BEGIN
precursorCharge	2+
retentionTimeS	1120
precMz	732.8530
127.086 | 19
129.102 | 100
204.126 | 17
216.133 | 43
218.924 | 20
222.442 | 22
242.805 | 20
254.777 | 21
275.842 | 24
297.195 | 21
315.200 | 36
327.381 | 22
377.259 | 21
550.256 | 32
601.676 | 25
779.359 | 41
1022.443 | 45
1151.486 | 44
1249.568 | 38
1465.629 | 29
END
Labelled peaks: b2 at 216.133; b3 at 315.200; y6 at 550.256; y8 at 779.359; y10 at 1022.443; y12 at 1249.568
Sequences that fit:
#1 SKVQQDTQSSGGSR (90%)
PTMs: none; Theoretical neutral mass: 1463.6964 Da; Precursor error: -3.4 ppm; Intensity explained: 37%; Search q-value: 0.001; Source protein: Latent-transforming growth factor beta-binding protein 1 (Ltbp1, Q00918); Organism: Rattus norvegicus; Order not shown by the fragments: S1-K2, Q5-D6, T7-Q8, S9-R14

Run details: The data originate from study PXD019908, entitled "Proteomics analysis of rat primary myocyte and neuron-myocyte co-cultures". organism=Rattus norvegicus. The study asks how sympathetic neurons affect cardiomyocyte network dynamics and conduction, using neonatal rat cardiomyocyte monocultures and sympathetic stellate neuron–cardiomyocyte co-cultures. Label-free proteomics compared co-cultures with myocyte monocultures. Only the co-culture runs are in this set. Proteins were cut into peptides with trypsin. The data come from Q Exactive.